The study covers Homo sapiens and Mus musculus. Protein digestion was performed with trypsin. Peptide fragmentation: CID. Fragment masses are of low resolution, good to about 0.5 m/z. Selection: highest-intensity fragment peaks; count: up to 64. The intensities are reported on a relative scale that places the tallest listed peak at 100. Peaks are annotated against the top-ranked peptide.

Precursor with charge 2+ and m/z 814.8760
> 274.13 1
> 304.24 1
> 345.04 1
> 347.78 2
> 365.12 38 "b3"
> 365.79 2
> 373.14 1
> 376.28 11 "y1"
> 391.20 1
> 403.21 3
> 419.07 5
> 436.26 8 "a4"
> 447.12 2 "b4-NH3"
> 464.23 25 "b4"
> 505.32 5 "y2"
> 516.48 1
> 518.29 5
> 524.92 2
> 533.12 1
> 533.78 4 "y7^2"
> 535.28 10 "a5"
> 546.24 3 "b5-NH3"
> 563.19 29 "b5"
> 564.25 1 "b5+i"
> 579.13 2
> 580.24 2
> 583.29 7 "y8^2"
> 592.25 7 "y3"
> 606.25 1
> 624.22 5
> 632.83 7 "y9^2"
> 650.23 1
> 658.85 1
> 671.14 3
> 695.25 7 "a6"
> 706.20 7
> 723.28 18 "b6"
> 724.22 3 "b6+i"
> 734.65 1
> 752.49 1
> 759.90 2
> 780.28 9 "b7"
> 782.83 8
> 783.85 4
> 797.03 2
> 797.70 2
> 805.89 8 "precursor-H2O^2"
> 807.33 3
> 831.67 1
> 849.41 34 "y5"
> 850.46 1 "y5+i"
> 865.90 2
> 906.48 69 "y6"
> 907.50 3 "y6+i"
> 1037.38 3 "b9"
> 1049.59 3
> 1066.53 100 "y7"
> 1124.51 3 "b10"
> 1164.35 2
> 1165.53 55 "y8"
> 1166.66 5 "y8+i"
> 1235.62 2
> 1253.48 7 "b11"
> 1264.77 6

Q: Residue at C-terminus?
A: K, that is, lysine.

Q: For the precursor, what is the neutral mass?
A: Neutral mass = 2 × (m/z − 1.00728) = 1627.737 Da.

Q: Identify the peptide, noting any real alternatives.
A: C(cam)GFVVC(cam)GPC(cam)SEK(tmt)
Match probability: 0.99